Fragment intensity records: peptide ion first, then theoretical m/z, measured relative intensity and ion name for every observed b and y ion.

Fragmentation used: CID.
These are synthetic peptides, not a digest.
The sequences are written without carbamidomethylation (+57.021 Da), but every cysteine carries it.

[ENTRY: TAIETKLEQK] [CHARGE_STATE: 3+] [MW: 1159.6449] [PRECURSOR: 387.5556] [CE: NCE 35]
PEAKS
(173.092, 15) <b(2)>
(259.153, 2) <y(4)^2>
(275.171, 4) <y(2)>
(286.176, 11) <b(3)>
(323.200, 10) <y(5)^2>
(373.724, 19) <y(6)^2>
(379.226, 88) <b(7)^2>
(415.219, 4) <b(4)>
(438.245, 8) <y(7)^2>
(443.748, 3) <b(8)^2>
(494.787, 100) <y(8)^2>
(516.266, 9) <b(5)>
(517.298, 5) <y(4)>
(530.306, 28) <y(9)^2>
(746.441, 2) <y(6)>

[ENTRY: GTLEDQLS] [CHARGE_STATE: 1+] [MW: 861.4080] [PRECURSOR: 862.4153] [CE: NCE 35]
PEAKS
(347.193, 1) <y(3)>
(401.203, 1) <b(4)>
(462.219, 3) <y(4)>
(516.230, 3) <b(5)>
(591.262, 4) <y(5)>
(644.289, 18) <b(6)>
(704.346, 6) <y(6)>
(757.373, 100) <b(7)>

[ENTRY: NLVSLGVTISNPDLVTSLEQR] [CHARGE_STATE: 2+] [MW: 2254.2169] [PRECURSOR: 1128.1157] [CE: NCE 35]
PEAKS
(432.220, 5) <y(3)>
(527.319, 3) <b(5)>
(545.304, 5) <y(4)>
(632.336, 11) <y(5)>
(636.333, 3) <y(11)^2>
(683.409, 5) <b(7)>
(733.384, 32) <y(6)>
(736.391, 5) <y(13)^2>
(784.456, 11) <b(8)>
(832.452, 14) <y(7)>
(836.449, 5) <y(15)^2>
(897.540, 11) <b(9)>
(921.502, 8) <y(17)^2>
(945.536, 5) <y(8)>
(965.018, 16) <y(18)^2>
(984.572, 14) <b(10)>
(1014.552, 19) <y(19)^2>
(1060.563, 11) <y(9)>
(1071.094, 8) <y(20)^2>
(1098.615, 16) <b(11)>
(1157.616, 92) <y(10)>
(1271.659, 49) <y(11)>
(1358.691, 100) <y(12)>
(1423.779, 3) <b(14)>
(1471.775, 24) <y(13)>
(1522.848, 8) <b(15)>
(1572.823, 38) <y(14)>
(1623.895, 5) <b(16)>
(1671.891, 8) <y(15)>
(1728.913, 11) <y(16)>
(1824.011, 5) <b(18)>
(1841.997, 3) <y(17)>

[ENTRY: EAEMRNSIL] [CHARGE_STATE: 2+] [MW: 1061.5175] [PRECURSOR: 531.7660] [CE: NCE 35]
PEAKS
(201.087, 6) <b(2)>
(245.186, 10) <y(2)>
(301.685, 1) <y(5)^2>
(330.130, 3) <b(3)>
(332.218, 2) <y(3)>
(366.161, 2) <b(6)^2>
(367.205, 3) <y(6)^2>
(409.677, 9) <b(7)^2>
(431.726, 4) <y(7)^2>
(446.261, 4) <y(4)>
(461.170, 2) <b(4)>
(466.219, 100) <b(8)^2>
(467.245, 4) <y(8)^2>
(602.362, 11) <y(5)>
(617.271, 5) <b(5)>
(731.314, 4) <b(6)>
(733.403, 9) <y(6)>
(818.346, 11) <b(7)>
(862.445, 8) <y(7)>
(931.430, 19) <b(8)>

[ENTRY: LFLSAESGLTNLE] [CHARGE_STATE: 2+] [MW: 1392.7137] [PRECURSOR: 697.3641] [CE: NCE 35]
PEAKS
(261.145, 31) <y(2)>
(374.244, 16) <b(3)>
(375.187, 16) <y(3)>
(461.276, 17) <b(4)>
(476.235, 53) <y(4)>
(532.313, 18) <b(5)>
(589.319, 12) <y(5)>
(646.341, 40) <y(6)>
(661.356, 100) <b(6)>
(733.373, 96) <y(7)>
(748.388, 22) <b(7)>
(805.409, 10) <b(8)>
(862.415, 31) <y(8)>
(918.493, 86) <b(9)>
(933.452, 30) <y(9)>
(1019.541, 30) <b(10)>
(1020.484, 51) <y(10)>
(1133.568, 43) <y(11)>
(1246.668, 47) <b(12)>

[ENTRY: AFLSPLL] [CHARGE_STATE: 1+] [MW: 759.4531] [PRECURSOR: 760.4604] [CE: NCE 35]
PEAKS
(245.186, 4) <y(2)>
(332.197, 2) <b(3)>
(342.239, 100) <y(3)>
(419.229, 14) <b(4)>
(429.271, 27) <y(4)>
(516.282, 11) <b(5)>
(542.355, 11) <y(5)>
(629.366, 62) <b(6)>

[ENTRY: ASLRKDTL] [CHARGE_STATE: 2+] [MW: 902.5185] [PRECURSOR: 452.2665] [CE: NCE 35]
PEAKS
(159.076, 7) <b(2)>
(214.634, 7) <b(4)^2>
(233.150, 36) <y(2)>
(336.195, 39) <b(6)^2>
(373.232, 43) <y(6)^2>
(386.719, 100) <b(7)^2>
(416.748, 57) <y(7)^2>
(428.262, 18) <b(4)>
(476.271, 11) <y(4)>
(556.357, 32) <b(5)>
(632.373, 14) <y(5)>
(671.383, 75) <b(6)>
(745.457, 14) <y(6)>
(772.431, 11) <b(7)>

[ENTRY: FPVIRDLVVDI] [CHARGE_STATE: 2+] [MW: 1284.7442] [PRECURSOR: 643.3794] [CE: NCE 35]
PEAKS
(245.128, 2) <b(2)>
(247.129, 18) <y(2)>
(344.197, 6) <b(3)>
(346.197, 8) <y(3)>
(415.243, 1) <y(7)^2>
(421.250, 3) <b(7)^2>
(445.266, 3) <y(4)>
(457.281, 7) <b(4)>
(470.784, 15) <b(8)^2>
(471.785, 3) <y(8)^2>
(520.319, 23) <b(9)^2>
(521.319, 4) <y(9)^2>
(558.350, 7) <y(5)>
(569.845, 31) <y(10)^2>
(577.832, 100) <b(10)^2>
(613.382, 7) <b(5)>
(728.409, 4) <b(6)>
(829.478, 8) <y(7)>
(841.493, 12) <b(7)>
(940.561, 40) <b(8)>
(942.562, 11) <y(8)>
(1039.630, 37) <b(9)>
(1041.630, 11) <y(9)>
(1138.683, 3) <y(10)>
(1154.657, 5) <b(10)>

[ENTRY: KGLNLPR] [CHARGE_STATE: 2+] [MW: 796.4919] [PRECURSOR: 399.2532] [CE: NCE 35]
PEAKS
(175.119, 5) <y(1)>
(186.124, 3) <b(2)>
(272.172, 12) <y(2)>
(299.208, 2) <b(3)>
(306.695, 1) <y(5)^2>
(385.256, 11) <y(3)>
(413.251, 1) <b(4)>
(499.299, 17) <y(4)>
(526.335, 4) <b(5)>
(612.383, 15) <y(5)>
(623.388, 2) <b(6)>
(669.404, 100) <y(6)>

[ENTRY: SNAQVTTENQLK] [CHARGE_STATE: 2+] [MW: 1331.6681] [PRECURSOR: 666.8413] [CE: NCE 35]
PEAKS
(202.082, 4) <b(2)>
(260.197, 4) <y(2)>
(273.119, 8) <b(3)>
(388.255, 4) <y(3)>
(401.178, 10) <b(4)>
(417.222, 6) <y(7)^2>
(466.756, 4) <y(8)^2>
(500.246, 35) <b(5)>
(502.298, 29) <y(4)>
(530.785, 10) <y(9)^2>
(566.304, 26) <y(10)^2>
(601.294, 21) <b(6)>
(623.325, 31) <y(11)^2>
(631.341, 32) <y(5)>
(702.342, 3) <b(7)>
(732.389, 36) <y(6)>
(831.384, 8) <b(8)>
(833.436, 100) <y(7)>
(932.505, 44) <y(8)>
(945.427, 11) <b(9)>
(1060.563, 19) <y(9)>
(1073.486, 7) <b(10)>
(1131.600, 6) <y(10)>
(1186.570, 14) <b(11)>

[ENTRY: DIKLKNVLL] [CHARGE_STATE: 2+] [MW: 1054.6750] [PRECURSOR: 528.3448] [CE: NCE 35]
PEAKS
(229.118, 14) <b(2)>
(245.186, 14) <y(2)>
(356.721, 1) <b(6)^2>
(357.213, 5) <b(3)>
(406.255, 16) <b(7)^2>
(414.289, 71) <y(7)^2>
(458.297, 2) <y(4)>
(462.797, 46) <b(8)^2>
(470.297, 100) <b(4)>
(586.392, 15) <y(5)>
(598.392, 7) <b(5)>
(699.476, 35) <y(6)>
(712.435, 5) <b(6)>
(811.504, 24) <b(7)>
(827.571, 19) <y(7)>
(924.588, 7) <b(8)>

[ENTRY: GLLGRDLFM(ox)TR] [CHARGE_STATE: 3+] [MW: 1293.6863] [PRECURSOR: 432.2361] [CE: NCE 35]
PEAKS
(171.113, 7) <b(2)>
(284.197, 4) <b(3)>
(285.639, 2) <y(4)^2>
(363.219, 3) <b(7)^2>
(423.202, 5) <y(3)>
(506.256, 36) <y(8)^2>
(562.798, 100) <y(9)^2>
(570.270, 3) <y(4)>

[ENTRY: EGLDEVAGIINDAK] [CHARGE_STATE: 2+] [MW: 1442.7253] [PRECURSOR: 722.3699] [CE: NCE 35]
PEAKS
(218.150, 3) <y(2)>
(300.155, 2) <b(3)>
(333.177, 4) <y(3)>
(415.182, 6) <b(4)>
(447.220, 28) <y(4)>
(544.225, 7) <b(5)>
(560.304, 72) <y(5)>
(629.338, 2) <y(12)^2>
(643.293, 18) <b(6)>
(673.388, 11) <y(6)>
(714.330, 14) <b(7)>
(730.409, 68) <y(7)>
(771.352, 5) <b(8)>
(801.446, 100) <y(8)>
(884.436, 25) <b(9)>
(900.515, 33) <y(9)>
(997.520, 12) <b(10)>
(1029.557, 12) <y(10)>
(1111.563, 2) <b(11)>
(1144.584, 12) <y(11)>
(1226.590, 6) <b(12)>
(1297.627, 3) <b(13)>

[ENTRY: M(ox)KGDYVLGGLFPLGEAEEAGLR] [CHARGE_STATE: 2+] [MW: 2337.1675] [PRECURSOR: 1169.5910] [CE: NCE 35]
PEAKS
(545.304, 2) <y(5)>
(644.830, 2) <y(12)^2>
(674.347, 2) <y(6)>
(701.372, 2) <y(13)^2>
(710.318, 11) <b(6)>
(745.384, 11) <y(7)>
(758.394, 2) <y(15)^2>
(823.402, 16) <b(7)>
(832.921, 5) <b(16)^2>
(874.427, 5) <y(8)>
(880.423, 9) <b(8)>
(897.443, 2) <b(17)^2>
(931.448, 14) <y(9)>
(937.445, 11) <b(9)>
(1032.026, 7) <y(20)^2>
(1044.532, 7) <y(10)>
(1050.529, 20) <b(10)>
(1082.535, 16) <b(21)^2>
(1096.073, 11) <y(21)^2>
(1141.585, 100) <y(11)>
(1197.597, 23) <b(11)>
(1288.653, 48) <y(12)>
(1401.737, 11) <y(13)>
(1407.734, 5) <b(13)>
(1458.759, 27) <y(14)>
(1515.780, 57) <y(15)>
(1593.798, 5) <b(15)>
(1628.864, 34) <y(16)>
(1727.933, 7) <y(17)>
(1793.878, 5) <b(17)>
(1890.996, 11) <y(18)>
(1922.920, 5) <b(18)>